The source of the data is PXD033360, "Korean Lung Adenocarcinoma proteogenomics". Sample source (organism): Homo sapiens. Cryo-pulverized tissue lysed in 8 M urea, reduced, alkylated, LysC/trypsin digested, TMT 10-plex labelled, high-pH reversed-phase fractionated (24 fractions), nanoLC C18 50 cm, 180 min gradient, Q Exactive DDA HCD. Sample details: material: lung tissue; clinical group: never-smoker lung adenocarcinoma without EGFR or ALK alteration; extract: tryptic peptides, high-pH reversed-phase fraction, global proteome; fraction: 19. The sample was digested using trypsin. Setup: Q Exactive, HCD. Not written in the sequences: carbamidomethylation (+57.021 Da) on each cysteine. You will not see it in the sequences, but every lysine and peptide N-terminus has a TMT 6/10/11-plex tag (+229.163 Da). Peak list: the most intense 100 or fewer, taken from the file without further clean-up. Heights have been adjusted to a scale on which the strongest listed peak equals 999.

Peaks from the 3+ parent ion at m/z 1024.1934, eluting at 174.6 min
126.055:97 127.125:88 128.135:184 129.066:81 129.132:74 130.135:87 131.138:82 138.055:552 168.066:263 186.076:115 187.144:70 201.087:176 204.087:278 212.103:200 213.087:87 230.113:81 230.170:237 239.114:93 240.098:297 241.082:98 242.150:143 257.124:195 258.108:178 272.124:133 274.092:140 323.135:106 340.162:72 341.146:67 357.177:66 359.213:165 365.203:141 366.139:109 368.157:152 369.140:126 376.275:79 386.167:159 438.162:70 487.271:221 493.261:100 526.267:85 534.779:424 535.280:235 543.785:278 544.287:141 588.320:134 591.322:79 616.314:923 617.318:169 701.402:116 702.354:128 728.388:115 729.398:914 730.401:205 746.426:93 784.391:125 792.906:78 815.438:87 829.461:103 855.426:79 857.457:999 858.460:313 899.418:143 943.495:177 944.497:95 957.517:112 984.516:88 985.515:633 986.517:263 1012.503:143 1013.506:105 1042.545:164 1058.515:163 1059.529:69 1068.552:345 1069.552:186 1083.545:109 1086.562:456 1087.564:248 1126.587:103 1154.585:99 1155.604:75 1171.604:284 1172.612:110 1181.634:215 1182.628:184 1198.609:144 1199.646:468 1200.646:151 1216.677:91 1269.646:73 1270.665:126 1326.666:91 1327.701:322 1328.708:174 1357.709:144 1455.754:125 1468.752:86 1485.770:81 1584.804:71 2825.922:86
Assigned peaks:
b1 +E: 359.213
b2 +Q: 487.271
b3 +E: 616.314
b4 +L: 729.398
b5 +Q: 857.457
b6 +Q: 985.515
b7 +T: 1086.562
b8 +L: 1199.646
b9 +Q: 1327.701
b10 +Q: 1455.754
b11 +E: 1584.804
y3-H2O: 272.124
y11-H2O: 1154.585
b7-H2O: 1068.552
b8-H2O: 1181.634
a3: 588.320
a4: 701.402
a5: 829.461
a6: 957.517
int EA: 201.087
int QT-H2O: 212.103
int QT: 230.113
int QE-H2O: 240.098
int LQ: 242.150
int QQ: 257.124
int QE: 258.108
int LDQ: 357.177
int QQE-H2O: 368.157
int QQE: 386.167
cleaved tag: 230.170
reporter: 127.125
reporter: 128.135
reporter: 129.132
reporter: 130.135
reporter: 131.138
b3 iso1: 617.318
b4 iso1: 730.401
b5 iso1: 858.460
b6 iso1: 986.517
b7-H2O iso1: 1069.552
b7 iso1: 1087.564
b8-H2O iso1: 1182.628
b8 iso1: 1200.646
b9 iso1: 1328.708
Best match: EQELQQTLQQEQSVLDQLRGEAEAA
Reliability: fairly confident
Formula: C125[13C]4H213N36[15N]O49; Explained intensity: 59%; Cleavages seen: 11 of 24; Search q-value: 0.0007; Protein match: Plectin (PLEC, Q15149); Neutral mass: 3069.558 Da; Cleavage: one end was not made by the enzyme; Order taken from the database: Q12-A25